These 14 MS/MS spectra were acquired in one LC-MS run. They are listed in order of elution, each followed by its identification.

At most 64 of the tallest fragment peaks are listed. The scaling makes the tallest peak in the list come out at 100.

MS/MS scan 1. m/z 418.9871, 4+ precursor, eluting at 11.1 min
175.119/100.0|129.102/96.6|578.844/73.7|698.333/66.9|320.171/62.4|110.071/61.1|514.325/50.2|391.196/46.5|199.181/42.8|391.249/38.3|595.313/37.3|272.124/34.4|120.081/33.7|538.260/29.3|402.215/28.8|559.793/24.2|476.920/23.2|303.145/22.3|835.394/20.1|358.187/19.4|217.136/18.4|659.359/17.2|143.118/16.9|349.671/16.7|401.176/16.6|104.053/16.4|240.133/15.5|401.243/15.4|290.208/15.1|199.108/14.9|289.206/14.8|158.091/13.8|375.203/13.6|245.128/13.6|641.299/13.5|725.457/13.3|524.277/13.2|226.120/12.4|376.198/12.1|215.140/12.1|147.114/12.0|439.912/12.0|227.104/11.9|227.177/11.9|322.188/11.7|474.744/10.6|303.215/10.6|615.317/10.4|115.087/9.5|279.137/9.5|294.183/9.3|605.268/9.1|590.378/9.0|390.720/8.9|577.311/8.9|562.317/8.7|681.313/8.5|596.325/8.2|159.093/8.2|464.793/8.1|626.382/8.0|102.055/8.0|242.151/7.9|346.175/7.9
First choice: LLEKAAVLHGGGTNHR - near certain
Molecular formula: C72H121N25O21
Explained intensity: 36%
Assigned peaks: imm(E) = 102.06, imm(H) = 110.07, y1-NH3 = 158.09, y1 = 175.12, a2 = 199.18, b2 = 227.18, internal-AAV = 242.15, y8^3 = 279.14, y7^2 = 349.67, y13^3 = 439.91, y9^2 = 474.74, y10^2 = 524.28, y11^2 = 559.79, y12^2 = 595.31, b6 = 626.38, y6 = 641.30, y13^2 = 659.36, y7-NH3 = 681.31, y7 = 698.33, b7 = 725.46, y8 = 835.39

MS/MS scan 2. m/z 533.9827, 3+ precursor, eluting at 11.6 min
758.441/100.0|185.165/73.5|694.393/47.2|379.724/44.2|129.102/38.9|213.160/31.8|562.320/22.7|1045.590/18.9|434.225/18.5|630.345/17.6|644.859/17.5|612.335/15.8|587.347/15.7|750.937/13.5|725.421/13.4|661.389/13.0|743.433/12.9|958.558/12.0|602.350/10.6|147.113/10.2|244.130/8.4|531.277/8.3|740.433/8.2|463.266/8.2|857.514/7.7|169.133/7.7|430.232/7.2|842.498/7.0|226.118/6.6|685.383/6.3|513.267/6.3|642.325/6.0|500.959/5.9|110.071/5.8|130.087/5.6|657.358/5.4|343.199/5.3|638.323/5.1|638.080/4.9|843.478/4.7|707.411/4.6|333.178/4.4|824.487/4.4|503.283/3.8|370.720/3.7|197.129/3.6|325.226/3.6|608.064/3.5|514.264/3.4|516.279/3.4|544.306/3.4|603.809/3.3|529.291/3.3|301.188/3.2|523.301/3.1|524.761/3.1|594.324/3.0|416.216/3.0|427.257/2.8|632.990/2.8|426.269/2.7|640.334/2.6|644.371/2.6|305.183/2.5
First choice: VIVDKSTVPVKTGEK - near certain
Molecular formula: C71H126N18O23
Explained intensity: 83%
Assigned peaks: y1-H2O = 129.10, y1-NH3 = 130.09, y1 = 147.11, internal-VP-CO = 169.13, a2 = 185.17, internal-VP = 197.13, b2 = 213.16, internal-DK = 244.13, internal-PVK = 325.23, y3 = 333.18, internal-VDK = 343.20, y7-H2O^2 = 370.72, y7^2 = 379.72, y4-H2O = 416.22, internal-PVKT = 426.27, b4 = 427.26, internal-VDKS = 430.23, y4 = 434.23, y13^3 = 463.27, y14^3 = 500.96, y10^2 = 523.30, y5-H2O = 544.31, y5 = 562.32, y11^2 = 587.35, internal-PVKTGE = 612.34, y12^2 = 644.86, y6 = 661.39, y13-H2O^2 = 685.38, y13^2 = 694.39, b7-H2O = 725.42, y7-H2O = 740.43, b7 = 743.43, y14^2 = 750.94, y7 = 758.44, b8-H2O = 824.49, b8 = 842.50, y8 = 857.51, y9 = 958.56, y10 = 1045.59

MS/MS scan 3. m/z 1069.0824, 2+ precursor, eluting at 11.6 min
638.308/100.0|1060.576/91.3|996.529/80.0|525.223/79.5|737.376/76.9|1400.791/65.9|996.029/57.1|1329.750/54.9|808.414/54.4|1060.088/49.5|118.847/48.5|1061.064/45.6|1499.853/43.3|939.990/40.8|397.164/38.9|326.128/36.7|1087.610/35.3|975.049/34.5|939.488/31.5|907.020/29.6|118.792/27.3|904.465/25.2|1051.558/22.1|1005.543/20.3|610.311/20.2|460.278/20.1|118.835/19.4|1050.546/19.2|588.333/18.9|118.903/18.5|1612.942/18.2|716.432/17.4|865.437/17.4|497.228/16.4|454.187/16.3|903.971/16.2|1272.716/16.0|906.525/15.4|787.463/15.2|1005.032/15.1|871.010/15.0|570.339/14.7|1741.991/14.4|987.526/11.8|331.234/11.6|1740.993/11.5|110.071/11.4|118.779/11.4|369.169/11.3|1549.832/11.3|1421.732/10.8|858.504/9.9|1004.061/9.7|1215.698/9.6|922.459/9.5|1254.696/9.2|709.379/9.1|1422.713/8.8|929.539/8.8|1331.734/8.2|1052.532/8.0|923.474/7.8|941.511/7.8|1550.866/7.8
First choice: MGHAGAIVAGGKGTAAAKQEALK - near certain
Molecular formula: C91H157N29O28S
Explained intensity: 83%
Assigned peaks: imm(H) = 110.07, b3 = 326.13, y3 = 331.23, a4 = 369.17, b4 = 397.16, b5 = 454.19, y4 = 460.28, a6 = 497.23, b6 = 525.22, y5 = 588.33, a7 = 610.31, b7 = 638.31, a8 = 709.38, y6 = 716.43, b8 = 737.38, y7 = 787.46, b9 = 808.41, y8 = 858.50, b10 = 865.44, y19^2 = 871.01, b20^2 = 903.97, b20^2 13C = 904.47, y20^2 = 906.53, y20^2 13C = 907.02, b11 = 922.46, y9 = 929.54, b21^2 = 939.49, b21^2 13C = 939.99, y21^2 = 975.05, b22-NH3^2 = 987.53, b22^2 = 996.03, b22^2 13C = 996.53, b12 = 1050.55, b12 13C = 1051.56, parent-H2O^2 = 1060.09, parent-NH3^2 = 1060.58, y11 = 1087.61, y12 = 1215.70, y13 = 1272.72, y14 = 1329.75, y15 = 1400.79, b17 = 1421.73, y16 = 1499.85, b18 = 1549.83, y17 = 1612.94, y19 = 1740.99, y19 13C = 1741.99

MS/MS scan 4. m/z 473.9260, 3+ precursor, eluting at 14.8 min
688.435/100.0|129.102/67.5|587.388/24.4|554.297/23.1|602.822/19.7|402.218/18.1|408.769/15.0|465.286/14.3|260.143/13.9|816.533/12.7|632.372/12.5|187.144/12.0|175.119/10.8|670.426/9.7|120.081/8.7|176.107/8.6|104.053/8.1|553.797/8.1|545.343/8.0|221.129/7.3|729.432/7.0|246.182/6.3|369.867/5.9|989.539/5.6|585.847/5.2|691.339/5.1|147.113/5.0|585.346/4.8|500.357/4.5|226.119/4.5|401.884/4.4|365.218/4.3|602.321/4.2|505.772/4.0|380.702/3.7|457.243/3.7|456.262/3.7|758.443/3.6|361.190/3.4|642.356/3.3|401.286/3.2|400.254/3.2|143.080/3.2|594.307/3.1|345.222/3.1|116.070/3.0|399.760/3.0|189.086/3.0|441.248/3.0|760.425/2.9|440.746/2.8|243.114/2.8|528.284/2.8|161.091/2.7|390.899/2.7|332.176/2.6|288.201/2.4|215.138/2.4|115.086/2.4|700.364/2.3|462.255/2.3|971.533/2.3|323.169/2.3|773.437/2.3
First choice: STNKPYPSGTVLR - very likely
Molecular formula: C62H102N18O20
Explained intensity: 12%
Assigned peaks: a2 = 161.09, y1 = 175.12, b2 = 189.09, y2 = 288.20, y7^2 = 365.22, b5 = 528.28, y5 = 545.34, y6 = 632.37, b6 = 691.34, y7 = 729.43, y9-H2O = 971.53, y9 = 989.54
Probable co-eluting peptide: MKTSVLIR [z=2] - b2 = 260.14, b3 = 361.19, y3 = 401.29, y4 = 500.36, y5 = 587.39, y6 = 688.44, y7 = 816.53

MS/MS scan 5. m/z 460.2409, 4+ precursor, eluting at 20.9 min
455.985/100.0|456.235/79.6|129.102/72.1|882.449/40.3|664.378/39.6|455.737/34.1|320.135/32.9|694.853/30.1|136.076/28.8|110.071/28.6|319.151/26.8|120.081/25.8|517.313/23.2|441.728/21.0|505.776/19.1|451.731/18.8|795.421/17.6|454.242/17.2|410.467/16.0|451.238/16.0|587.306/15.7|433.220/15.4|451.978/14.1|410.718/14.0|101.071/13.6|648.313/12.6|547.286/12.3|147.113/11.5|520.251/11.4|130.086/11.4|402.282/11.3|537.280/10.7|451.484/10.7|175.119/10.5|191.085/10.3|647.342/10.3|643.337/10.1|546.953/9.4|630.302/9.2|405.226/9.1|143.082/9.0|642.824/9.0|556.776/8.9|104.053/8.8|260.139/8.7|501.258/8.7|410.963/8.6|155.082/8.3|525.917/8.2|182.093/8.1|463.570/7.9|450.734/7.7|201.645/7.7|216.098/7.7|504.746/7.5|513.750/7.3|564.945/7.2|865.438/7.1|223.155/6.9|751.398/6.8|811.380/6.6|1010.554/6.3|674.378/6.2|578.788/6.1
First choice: QAHISQYKSMFDRVK - near certain
Molecular formula: C81H128N24O23S
Explained intensity: 81%
Assigned peaks: a1 = 101.07, imm(M) = 104.05, imm(H) = 110.07, imm(F) = 120.08, y1-H2O = 129.10, y1-NH3 = 130.09, imm(Y) = 136.08, y1 = 147.11, b2-H2O = 182.09, y3^2 = 201.65, internal-SQ = 216.10, b5-H2O^2 = 260.14, b3-H2O = 319.15, b3-NH3 = 320.14, y3 = 402.28, y13^4 = 410.47, y13^4 13C = 410.72, b4-NH3 = 433.22, y7^2 = 441.73, parent-H2O^4 = 455.74, parent-NH3^4 = 455.99, parent-NH3^4 13C = 456.24, y11^3 = 463.57, y12^3 = 501.26, y8^2 = 505.78, b9-NH3^2 = 513.75, y4 = 517.31, b5-NH3 = 520.25, b5 = 537.28, y13^3 = 546.95, y13^3 13C = 547.29, b10-H2O^2 = 578.79, y9^2 = 587.31, y10-NH3^2 = 642.82, y5-NH3 = 647.34, b6-NH3 = 648.31, y5 = 664.38, y11^2 = 694.85, y12^2 = 751.40, y6 = 795.42, b7-NH3 = 811.38, y7-NH3 = 865.44, y7 = 882.45, y8 = 1010.55

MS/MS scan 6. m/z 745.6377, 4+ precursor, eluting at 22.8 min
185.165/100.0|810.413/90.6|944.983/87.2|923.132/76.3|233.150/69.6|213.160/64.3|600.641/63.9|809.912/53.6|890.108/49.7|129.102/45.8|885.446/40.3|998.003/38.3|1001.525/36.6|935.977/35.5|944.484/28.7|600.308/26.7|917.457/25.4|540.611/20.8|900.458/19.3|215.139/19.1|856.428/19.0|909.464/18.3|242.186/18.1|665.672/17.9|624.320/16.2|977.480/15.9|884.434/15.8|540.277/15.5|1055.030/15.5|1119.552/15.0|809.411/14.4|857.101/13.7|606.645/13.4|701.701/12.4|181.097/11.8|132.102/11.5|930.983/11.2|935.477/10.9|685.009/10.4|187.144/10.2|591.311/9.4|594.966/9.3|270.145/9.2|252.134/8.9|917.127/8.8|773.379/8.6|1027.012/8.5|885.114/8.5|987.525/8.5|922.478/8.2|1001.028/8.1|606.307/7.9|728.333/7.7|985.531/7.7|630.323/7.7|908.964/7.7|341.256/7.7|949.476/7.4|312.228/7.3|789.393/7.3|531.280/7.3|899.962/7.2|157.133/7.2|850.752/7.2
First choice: VIVTSNKENPQGSAEIMKAYRESQTAK - very likely
Molecular formula: C126H211N37O44S
Explained intensity: 36%
Assigned peaks: y1-H2O = 129.10, a2 = 185.17, b2 = 213.16, b3 = 312.23, y10^2 = 591.31, y18^3 = 665.67, y21^3 = 789.39, y23^3 = 856.43, y16^2 = 885.45, y24^3 = 890.11, b17^2 = 899.96, y25^3 = 923.13, y17^2 = 949.48, b9 = 985.53, y18^2 = 998.00, y19^2 = 1055.03, y20^2 = 1119.55

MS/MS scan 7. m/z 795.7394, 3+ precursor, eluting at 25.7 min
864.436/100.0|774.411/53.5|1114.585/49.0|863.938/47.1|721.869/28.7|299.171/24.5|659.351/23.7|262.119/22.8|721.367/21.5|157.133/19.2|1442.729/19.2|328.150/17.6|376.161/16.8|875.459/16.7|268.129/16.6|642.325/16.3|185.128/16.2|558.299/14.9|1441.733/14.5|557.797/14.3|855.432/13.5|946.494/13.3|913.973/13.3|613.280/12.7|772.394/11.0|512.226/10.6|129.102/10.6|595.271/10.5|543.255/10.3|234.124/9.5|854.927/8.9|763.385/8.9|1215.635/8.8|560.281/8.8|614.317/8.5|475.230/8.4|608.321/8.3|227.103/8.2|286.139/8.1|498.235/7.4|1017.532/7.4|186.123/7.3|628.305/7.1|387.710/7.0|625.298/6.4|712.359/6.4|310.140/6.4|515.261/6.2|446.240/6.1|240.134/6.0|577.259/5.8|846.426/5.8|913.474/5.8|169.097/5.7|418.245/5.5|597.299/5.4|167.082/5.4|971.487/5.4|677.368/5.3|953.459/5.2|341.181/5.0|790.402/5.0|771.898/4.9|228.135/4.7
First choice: ALNFNVPSTPETPAATPGNSSGKK - near certain
Molecular formula: C103H165N29O36
Explained intensity: 75%
Assigned peaks: y1-H2O = 129.10, a2 = 157.13, internal-PA = 169.10, b2 = 185.13, internal-GK = 186.12, internal-PE = 227.10, internal-LN = 228.14, internal-NF-CO = 234.12, internal-PAA = 240.13, internal-NF = 262.12, internal-PST-H2O = 268.13, internal-PST = 286.14, b3 = 299.17, internal-TPE-H2O = 310.14, internal-TPE = 328.15, internal-TPAA = 341.18, internal-NFN = 376.16, y8^2 = 387.71, a4 = 418.25, b4 = 446.24, internal-NFNV = 475.23, b5-NH3 = 543.26, y12^2 = 557.80, y12^2 13C = 558.30, b5 = 560.28, y13^2 = 608.32, internal-PSTPET = 613.28, b6-NH3 = 642.33, b6 = 659.35, y15-H2O^2 = 712.36, y15^2 = 721.37, y15^2 13C = 721.87, y16-NH3^2 = 763.39, y16^2 = 771.90, y8 = 774.41, y18-H2O^2 = 854.93, y18-H2O^2 13C = 855.43, y18^2 = 863.94, y9 = 875.46, y19^2 = 913.47, y10 = 946.49, y11 = 1017.53, y12 = 1114.59, y13 = 1215.64, y15 = 1441.73, y15 13C = 1442.73

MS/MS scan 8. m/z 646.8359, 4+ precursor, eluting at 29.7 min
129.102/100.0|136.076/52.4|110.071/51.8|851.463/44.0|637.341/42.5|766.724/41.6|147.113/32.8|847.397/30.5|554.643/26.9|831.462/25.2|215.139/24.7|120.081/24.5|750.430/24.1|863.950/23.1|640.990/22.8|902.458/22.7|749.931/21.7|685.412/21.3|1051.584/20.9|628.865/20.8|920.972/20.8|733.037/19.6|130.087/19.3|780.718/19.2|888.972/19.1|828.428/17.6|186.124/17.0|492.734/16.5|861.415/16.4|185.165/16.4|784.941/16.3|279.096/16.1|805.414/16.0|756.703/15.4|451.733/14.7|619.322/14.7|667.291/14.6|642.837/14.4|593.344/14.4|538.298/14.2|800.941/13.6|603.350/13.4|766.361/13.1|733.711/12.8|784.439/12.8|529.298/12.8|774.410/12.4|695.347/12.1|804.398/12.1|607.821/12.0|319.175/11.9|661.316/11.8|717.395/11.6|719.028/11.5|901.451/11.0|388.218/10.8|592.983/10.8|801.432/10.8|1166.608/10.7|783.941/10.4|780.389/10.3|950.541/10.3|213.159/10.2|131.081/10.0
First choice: TGKTIYERLGLEAPAHWDDNAVK - near certain
Molecular formula: C115H178N32O36
Explained intensity: 40%
Assigned peaks: imm(H) = 110.07, y1-H2O = 129.10, y1-NH3 = 130.09, a2 = 131.08, imm(Y) = 136.08, y1 = 147.11, b4 = 388.22, y8^2 = 492.73, y17^3 = 640.99, y6 = 661.32, y18^3 = 695.35, y19^3 = 733.04, b20^3 = 756.70, y20^3 = 766.72, b21^3 = 780.39, b21^3 13C = 780.72, b15^2 = 800.94, y22^3 = 828.43, y7 = 847.40

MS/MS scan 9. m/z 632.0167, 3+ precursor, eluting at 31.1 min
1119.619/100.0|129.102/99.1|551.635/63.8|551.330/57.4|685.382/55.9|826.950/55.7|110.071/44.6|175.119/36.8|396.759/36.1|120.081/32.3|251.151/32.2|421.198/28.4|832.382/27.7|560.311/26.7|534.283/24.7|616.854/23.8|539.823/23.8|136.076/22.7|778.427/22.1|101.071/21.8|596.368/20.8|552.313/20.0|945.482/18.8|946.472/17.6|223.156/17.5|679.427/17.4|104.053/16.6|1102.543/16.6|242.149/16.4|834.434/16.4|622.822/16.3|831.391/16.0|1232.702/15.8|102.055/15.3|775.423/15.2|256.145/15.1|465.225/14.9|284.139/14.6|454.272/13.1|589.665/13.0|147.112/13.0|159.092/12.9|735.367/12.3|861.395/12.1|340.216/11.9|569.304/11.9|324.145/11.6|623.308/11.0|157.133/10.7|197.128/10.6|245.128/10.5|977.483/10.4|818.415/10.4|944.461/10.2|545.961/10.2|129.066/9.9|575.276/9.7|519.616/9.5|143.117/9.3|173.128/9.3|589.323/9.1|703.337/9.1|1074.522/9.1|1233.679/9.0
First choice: GALPWHLPDDLKTFKR - near certain
Molecular formula: C89H136N24O22
Explained intensity: 60%
Assigned peaks: a2 = 101.07, imm(H) = 110.07, imm(F) = 120.08, b2 = 129.07, imm(W) = 159.09, y1 = 175.12, internal-HL-CO = 223.16, b3 = 242.15, internal-HL = 251.15, internal-PW-CO = 256.15, internal-PW = 284.14, internal-WH = 324.15, y5^2 = 340.22, y6^2 = 396.76, internal-PWH = 421.20, y7^2 = 454.27, internal-LPWH = 534.28, y4 = 551.33, y13^3 = 551.64, y9^2 = 560.31, y10^2 = 616.85, y5 = 679.43, y11^2 = 685.38, b7 = 775.42, y12^2 = 778.43, y13^2 = 826.95, b10 = 1102.54, y9 = 1119.62, y10 = 1232.70

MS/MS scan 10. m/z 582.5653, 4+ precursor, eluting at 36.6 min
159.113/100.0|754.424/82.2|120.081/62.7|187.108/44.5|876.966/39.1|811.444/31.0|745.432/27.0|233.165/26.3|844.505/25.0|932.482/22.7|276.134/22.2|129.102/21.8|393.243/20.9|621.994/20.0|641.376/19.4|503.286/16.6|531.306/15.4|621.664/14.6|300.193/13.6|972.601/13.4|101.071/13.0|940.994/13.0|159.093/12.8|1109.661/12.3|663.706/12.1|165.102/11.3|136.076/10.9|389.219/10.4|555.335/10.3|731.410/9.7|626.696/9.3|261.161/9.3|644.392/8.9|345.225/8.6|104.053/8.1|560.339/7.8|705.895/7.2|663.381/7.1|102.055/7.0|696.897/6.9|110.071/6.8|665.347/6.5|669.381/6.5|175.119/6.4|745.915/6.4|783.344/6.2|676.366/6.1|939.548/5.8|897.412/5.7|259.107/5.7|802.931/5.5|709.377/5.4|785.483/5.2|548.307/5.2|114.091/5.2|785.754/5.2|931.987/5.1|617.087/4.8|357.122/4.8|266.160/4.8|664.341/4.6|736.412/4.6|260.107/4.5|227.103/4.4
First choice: SVLFQMNPETAHKVTLWGLR - near certain
Molecular formula: C106H167N29O28S
Explained intensity: 76%
Assigned peaks: imm(Q) = 101.07, imm(E) = 102.06, imm(M) = 104.05, imm(H) = 110.07, imm(F) = 120.08, imm(W) = 159.09, a2 = 159.11, y1 = 175.12, b2 = 187.11, internal-PE = 227.10, internal-LF-CO = 233.17, internal-QM = 260.11, internal-LF = 261.16, internal-HK = 266.16, internal-FQ = 276.13, b3 = 300.19, y3 = 345.23, internal-LFQ = 389.22, y13^3 = 503.29, y4 = 531.31, y9^2 = 555.34, y11^2 = 641.38, y5 = 644.39, internal-PETAHK = 664.34, y12-H2O^2 = 696.90, y12^2 = 705.90, y6 = 745.43, y13-NH3^2 = 745.92, y13^2 = 754.42, y14-NH3^2 = 802.93, y14^2 = 811.44, y7 = 844.51, y15^2 = 876.97, y16-H2O^2 = 931.99, y16-NH3^2 = 932.48, y16^2 = 940.99, y8 = 972.60, y9 = 1109.66

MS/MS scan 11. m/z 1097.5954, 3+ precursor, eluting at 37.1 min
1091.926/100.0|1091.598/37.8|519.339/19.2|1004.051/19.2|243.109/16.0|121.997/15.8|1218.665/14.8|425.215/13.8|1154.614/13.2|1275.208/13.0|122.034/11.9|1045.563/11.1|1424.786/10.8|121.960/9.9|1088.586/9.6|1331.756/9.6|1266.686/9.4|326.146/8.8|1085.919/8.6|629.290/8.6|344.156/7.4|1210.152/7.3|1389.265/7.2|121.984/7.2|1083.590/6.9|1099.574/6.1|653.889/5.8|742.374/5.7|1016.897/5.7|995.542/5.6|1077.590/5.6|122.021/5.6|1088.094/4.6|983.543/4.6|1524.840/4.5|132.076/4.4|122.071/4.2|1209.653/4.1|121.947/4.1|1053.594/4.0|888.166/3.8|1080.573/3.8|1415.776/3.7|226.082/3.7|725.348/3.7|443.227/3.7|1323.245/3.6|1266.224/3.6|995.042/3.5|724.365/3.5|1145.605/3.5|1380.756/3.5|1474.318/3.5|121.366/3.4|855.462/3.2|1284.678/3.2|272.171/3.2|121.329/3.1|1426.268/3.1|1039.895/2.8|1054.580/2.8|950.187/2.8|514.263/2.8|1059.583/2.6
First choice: NQTVADIIKDSVPSGMSIQPGDRVQLLRPR - very likely
Molecular formula: C140H240N44O45S
Explained intensity: 77%
Assigned peaks: b2-NH3 = 226.08, b2 = 243.11, y2 = 272.17, b3-H2O = 326.15, b3 = 344.16, b4-H2O = 425.22, b4 = 443.23, b5 = 514.26, y8^2 = 519.34, b6 = 629.29, y11^2 = 653.89, b7-H2O = 724.37, b7-NH3 = 725.35, b7 = 742.37, b8 = 855.46, b9 = 983.54, y18-H2O^2 = 995.04, y18-NH3^2 = 995.54, y18^2 = 1004.05, y28^3 = 1016.90, y19^2 = 1053.59, y29^3 = 1059.58, b10-H2O = 1080.57, y20-H2O^2 = 1088.09, y20-NH3^2 = 1088.59, parent-H2O^3 = 1091.60, parent-NH3^3 = 1091.93, y21-H2O^2 = 1145.61, y21^2 = 1154.61, y22-H2O^2 = 1209.65, y22-NH3^2 = 1210.15, y22^2 = 1218.67, b12-H2O = 1266.69, y23^2 = 1275.21, b12 = 1284.68, y24-NH3^2 = 1323.25, y24^2 = 1331.76, y25-NH3^2 = 1380.76, y25^2 = 1389.27, y26-H2O^2 = 1415.78, y26^2 = 1424.79, y27^2 = 1474.32, y28^2 = 1524.84

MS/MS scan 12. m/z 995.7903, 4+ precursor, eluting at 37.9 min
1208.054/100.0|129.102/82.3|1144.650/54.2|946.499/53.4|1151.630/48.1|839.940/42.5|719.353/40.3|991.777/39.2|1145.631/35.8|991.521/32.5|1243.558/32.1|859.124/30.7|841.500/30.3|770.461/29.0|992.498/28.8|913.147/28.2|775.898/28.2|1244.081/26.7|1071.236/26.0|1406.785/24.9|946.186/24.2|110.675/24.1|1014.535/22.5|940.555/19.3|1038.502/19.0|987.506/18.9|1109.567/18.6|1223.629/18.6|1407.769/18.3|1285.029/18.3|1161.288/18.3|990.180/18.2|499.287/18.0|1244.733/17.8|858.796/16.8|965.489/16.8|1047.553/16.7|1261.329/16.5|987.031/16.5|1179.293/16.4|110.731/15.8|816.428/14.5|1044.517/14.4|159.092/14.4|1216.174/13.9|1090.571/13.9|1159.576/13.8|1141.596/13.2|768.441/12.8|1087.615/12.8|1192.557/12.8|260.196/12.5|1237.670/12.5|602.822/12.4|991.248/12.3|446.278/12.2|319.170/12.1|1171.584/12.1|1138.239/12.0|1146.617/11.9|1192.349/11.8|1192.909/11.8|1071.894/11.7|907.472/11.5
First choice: KAAEVGQELSASHELKPIAQETQKYVGFVAPNLWIK - very likely
Molecular formula: C182H287N47O53
Explained intensity: 44%
Assigned peaks: y1-H2O = 129.10, imm(W) = 159.09, y2 = 260.20, y3 = 446.28, b5 = 499.29, b14^2 = 719.35, y6 = 770.46, b15^2 = 775.90, b16^2 = 839.94, y7 = 841.50, b24^3 = 858.80, b24^3 13C = 859.12, b25^3 = 913.15, y8 = 940.56, parent-NH3^4 = 991.52, parent-NH3^4 13C = 991.78, y9 = 1087.62, y10 = 1144.65, y20^2 = 1151.63, y31^3 = 1161.29, b12 = 1171.58, b23^2 = 1223.63, y12 = 1406.79

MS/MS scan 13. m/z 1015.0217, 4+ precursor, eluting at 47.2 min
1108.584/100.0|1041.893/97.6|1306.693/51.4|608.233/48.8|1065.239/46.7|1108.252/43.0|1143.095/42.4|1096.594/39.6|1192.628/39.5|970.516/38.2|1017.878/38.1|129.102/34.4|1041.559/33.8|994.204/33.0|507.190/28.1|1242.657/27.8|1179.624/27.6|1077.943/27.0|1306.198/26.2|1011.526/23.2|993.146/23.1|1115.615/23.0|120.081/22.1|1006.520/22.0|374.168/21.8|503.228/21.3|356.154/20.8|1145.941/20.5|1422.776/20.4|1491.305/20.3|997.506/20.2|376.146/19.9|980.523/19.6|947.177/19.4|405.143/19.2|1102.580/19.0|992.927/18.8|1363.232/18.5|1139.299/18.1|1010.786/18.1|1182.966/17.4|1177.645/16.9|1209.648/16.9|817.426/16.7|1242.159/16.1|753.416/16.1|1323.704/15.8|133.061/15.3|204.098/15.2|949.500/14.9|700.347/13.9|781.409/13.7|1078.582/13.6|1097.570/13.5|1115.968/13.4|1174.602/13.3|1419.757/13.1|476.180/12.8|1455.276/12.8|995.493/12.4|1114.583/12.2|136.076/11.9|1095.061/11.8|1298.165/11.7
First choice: SANTFTLEAAAAANIQVVGSDKGSQAVHDLIVAYQANRR - very likely
Molecular formula: C174H282N54O58
Explained intensity: 53%
Assigned peaks: imm(F) = 120.08, imm(Y) = 136.08, b4-H2O = 356.15, b4 = 374.17, b5-H2O = 503.23, y17^2 = 949.50, y27^3 = 970.52, y28^3 = 994.20, parent-NH3^4 = 1010.79, y29^3 = 1017.88, y30^3 = 1041.56, y30^3 13C = 1041.89, y31^3 = 1065.24, y32^3 = 1108.25, y32^3 13C = 1108.58, y20^2 = 1114.58, y21^2 = 1143.10, y33^3 = 1145.94, y34^3 = 1179.62, y22^2 = 1192.63, y23^2 = 1242.16, y23^2 13C = 1242.66, y24^2 = 1306.20, y24^2 13C = 1306.69, y26^2 = 1419.76, y27^2 = 1455.28
Probable co-eluting peptide: VLAGLTSPEEVLNVTMGDAN [z=2] - y1 = 133.06, y2 = 204.10, y4 = 376.15, y5 = 507.19, y6 = 608.23, b11 = 1096.59

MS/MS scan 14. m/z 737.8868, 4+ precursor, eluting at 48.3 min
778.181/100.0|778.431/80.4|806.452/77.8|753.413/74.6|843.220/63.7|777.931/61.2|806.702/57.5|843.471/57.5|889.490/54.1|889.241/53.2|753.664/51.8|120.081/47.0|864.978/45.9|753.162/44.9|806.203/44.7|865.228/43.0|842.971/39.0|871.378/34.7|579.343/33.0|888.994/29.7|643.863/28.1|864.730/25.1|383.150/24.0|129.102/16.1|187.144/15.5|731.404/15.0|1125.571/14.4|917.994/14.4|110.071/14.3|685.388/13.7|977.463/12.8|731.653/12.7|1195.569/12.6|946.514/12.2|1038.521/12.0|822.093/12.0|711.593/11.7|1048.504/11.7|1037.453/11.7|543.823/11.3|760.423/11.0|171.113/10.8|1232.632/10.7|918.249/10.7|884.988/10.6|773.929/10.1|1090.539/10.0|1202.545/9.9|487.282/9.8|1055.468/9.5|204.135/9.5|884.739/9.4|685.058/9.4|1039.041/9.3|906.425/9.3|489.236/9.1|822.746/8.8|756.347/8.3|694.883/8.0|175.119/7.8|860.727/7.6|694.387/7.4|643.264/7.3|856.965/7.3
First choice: LGNTVTIACPDKELGKLFAADMEDVLGK - very likely
Molecular formula: C129H214N32O42S2
Explained intensity: 16%
Assigned peaks: imm(F) = 120.08, y1-H2O = 129.10, b2 = 171.11, y2 = 204.14, y9^2 = 489.24, b8-NH3 = 753.41, y23^3 = 822.09, y8 = 906.43, y9 = 977.46, y10 = 1048.50, y21^2 = 1125.57, y11 = 1195.57, y23^2 = 1232.63

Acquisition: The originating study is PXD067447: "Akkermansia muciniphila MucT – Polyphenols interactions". Origin (species): Akkermansia muciniphila ATCC BAA-835. The sample: strain: MucT (ATCC BAA-835); material: cells; medium: basal medium; treatment: vehicle control; time: 12 h. Peptides were produced with trypsin as the protease. Note that the data were acquired on Orbitrap Exploris 480 with HCD fragmentation.